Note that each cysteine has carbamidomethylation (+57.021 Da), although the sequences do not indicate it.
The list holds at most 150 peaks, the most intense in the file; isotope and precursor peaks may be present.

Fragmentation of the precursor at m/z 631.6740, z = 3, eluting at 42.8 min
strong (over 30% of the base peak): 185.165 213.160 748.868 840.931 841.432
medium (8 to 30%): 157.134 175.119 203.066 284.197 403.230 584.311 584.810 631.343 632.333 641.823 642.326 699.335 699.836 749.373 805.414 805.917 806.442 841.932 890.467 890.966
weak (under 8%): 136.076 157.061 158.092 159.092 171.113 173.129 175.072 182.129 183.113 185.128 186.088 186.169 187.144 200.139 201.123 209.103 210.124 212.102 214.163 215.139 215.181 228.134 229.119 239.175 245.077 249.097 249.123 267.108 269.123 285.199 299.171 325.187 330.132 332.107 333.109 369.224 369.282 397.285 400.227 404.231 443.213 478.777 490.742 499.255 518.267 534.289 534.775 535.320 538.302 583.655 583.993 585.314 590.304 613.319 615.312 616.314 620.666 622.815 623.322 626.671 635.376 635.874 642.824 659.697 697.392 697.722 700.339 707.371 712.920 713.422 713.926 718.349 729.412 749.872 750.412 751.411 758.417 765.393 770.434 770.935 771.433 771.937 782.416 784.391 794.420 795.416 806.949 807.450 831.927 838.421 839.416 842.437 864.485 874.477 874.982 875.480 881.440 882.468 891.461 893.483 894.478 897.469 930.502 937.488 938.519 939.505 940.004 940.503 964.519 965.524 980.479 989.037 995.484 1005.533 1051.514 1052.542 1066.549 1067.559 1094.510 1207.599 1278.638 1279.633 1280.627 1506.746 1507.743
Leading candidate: IVAIVDDVAPREPDVER
Certainty: very strong, 99%
Elemental formula: C82H137N23O28; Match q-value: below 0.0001; Protein match: Multifunctional fusion protein (glyQS, Q0RP65); Residues: 359-375; Organism: Frankia alni; Order not fixed by the main ion series: P10-E12, P13-D14, V15-E16
What each peak is:
- y1, 175.119
- y3, 403.230
- y5, 615.312
- y8++, 499.255
- y9++, 534.775
- y10++, 584.311
- y11++, 641.823
- y12++, 699.335
- y13++, 748.868
- y14++, 805.414
- y15++, 840.931
- y16++, 890.467
- b2, 213.160
- b3, 284.197
- b4, 397.285
- y1-NH3, 158.092
- y8-NH3, 980.479
- y8-NH3++, 490.742
- y9-NH3, 1051.514
- y15-H2O++, 831.927
- a2, 185.165
- AI-CO internal, 157.134
- VA internal, 171.113
- AI internal, 185.128
- VE-CO internal, 201.123
- VE internal, 229.119
- VDD internal, 330.132
- IVDD internal, 443.213
- a2 isotope, 186.169
- b2 isotope, 214.163
- b3 isotope, 285.199
- y3 isotope, 404.231
- y10++ isotope, 584.810
- y10++ 2nd isotope, 585.314
- y5 isotope, 616.314
- y11++ isotope, 642.326
- y11++ 2nd isotope, 642.824
- y12++ isotope, 699.836
- y12++ 2nd isotope, 700.339
- y13++ isotope, 749.373
- y13++ 2nd isotope, 749.872
- y14++ isotope, 805.917
- y15++ isotope, 841.432
- y15++ 2nd isotope, 841.932
- y15++ 3rd isotope, 842.437
- y16++ isotope, 890.966
- y16++ 2nd isotope, 891.461

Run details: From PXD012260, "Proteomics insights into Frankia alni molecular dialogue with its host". The sample was sourced from Frankia alni ACN14a. Sample details: strain: ACN14a. Digestion protease: trypsin. Acquired on Q Exactive.